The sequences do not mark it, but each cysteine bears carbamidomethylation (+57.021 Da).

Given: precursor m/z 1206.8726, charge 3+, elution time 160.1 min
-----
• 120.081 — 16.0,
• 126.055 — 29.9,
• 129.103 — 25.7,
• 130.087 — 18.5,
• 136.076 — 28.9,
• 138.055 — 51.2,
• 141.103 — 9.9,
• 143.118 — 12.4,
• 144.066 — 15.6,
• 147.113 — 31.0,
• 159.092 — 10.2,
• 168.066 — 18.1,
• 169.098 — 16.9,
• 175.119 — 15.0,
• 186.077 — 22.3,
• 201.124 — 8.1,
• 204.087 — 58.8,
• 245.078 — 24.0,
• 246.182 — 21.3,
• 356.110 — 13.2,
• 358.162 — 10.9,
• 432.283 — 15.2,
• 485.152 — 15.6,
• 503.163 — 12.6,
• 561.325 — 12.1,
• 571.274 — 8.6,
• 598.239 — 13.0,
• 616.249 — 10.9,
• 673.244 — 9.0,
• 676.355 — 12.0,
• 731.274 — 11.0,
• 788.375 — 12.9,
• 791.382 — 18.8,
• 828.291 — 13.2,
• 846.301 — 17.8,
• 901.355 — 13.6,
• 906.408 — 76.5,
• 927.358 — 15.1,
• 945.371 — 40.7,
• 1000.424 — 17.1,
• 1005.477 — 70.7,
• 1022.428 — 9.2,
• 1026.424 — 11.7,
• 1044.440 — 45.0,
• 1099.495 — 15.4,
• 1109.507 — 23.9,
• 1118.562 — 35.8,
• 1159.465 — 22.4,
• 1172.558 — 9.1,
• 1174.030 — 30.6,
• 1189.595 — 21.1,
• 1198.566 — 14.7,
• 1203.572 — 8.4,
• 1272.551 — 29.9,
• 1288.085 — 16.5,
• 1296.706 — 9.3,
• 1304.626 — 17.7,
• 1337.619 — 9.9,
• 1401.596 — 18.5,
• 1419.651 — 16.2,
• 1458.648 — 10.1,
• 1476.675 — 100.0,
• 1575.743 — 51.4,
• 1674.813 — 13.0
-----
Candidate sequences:
1. EEDELDDVVDIEGEDNQVVGDDALVDDDESVVK	0.99
Calculated mass: 3617.5752 Da
Precursor mass error: +5.7 ppm
Share of listed intensity explained: 69%
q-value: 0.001
From protein: Translocon-associated protein subunit alpha (778461, A0A8R2QW39)
Location: 28-60
Taxon: Bombyx mori
Observed mass: 3617.596 Da
Matched peaks: y1-H2O at 129.103, y1-NH3 at 130.087, y1 at 147.113, internal ED at 245.078, y2 at 246.182, b3-H2O at 356.110, internal DEL at 358.162, y4 at 432.283, b4-H2O at 485.152, b4 at 503.163, y5 at 561.325, b5-H2O at 598.239, b5 at 616.249, y6 at 676.355, b6 at 731.274, y15^2+ at 788.375, y7 at 791.382, b7-H2O at 828.291, b7 at 846.301, y8 at 906.408, b8-H2O at 927.358, b8 at 945.371, y9 at 1005.477, b9-H2O at 1026.424, b9 at 1044.440, y21^2+ at 1109.507, y10 at 1118.562, b10 at 1159.465, y22^2+ at 1174.030, y11 at 1189.595, b11 at 1272.551, y24^2+ at 1288.085, y12 at 1304.626, y25^2+ at 1337.619, b12 at 1401.596, y13 at 1419.651, y14 at 1476.675, y15 at 1575.743, y16 at 1674.813

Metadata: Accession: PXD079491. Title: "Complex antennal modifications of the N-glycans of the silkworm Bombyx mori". Sample organism: Bombyx mori. Protease used: trypsin. Instrument: Q Exactive HF; fragmentation: HCD.